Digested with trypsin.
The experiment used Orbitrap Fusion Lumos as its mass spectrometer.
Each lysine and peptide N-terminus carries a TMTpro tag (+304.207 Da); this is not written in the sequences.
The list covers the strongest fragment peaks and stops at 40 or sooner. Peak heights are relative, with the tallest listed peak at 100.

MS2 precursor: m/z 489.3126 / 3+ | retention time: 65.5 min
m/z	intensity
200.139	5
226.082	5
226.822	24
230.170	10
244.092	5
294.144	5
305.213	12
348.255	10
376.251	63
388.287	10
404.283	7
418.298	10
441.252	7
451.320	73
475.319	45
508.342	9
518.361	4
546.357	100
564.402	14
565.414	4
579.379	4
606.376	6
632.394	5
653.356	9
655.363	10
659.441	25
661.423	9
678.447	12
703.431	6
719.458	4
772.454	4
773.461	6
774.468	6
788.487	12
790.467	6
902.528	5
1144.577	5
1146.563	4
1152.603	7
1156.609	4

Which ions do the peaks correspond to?
226.082 [int. EN-H2O] | 244.092 [int. EN] | 305.213 [whole tag] | 348.255 [a1] | 376.251 [b1] | 451.320 [y1] | 475.319 [b2] | 518.361 [a3] | 546.357 [b3] | 564.402 [y2] | 659.441 [b4] | 661.423 [y3-NH3] | 678.447 [y3] | 788.487 [b5] | 790.467 [y4-NH3] | 902.528 [b6]

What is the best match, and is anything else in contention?
AVAIENLK (confident)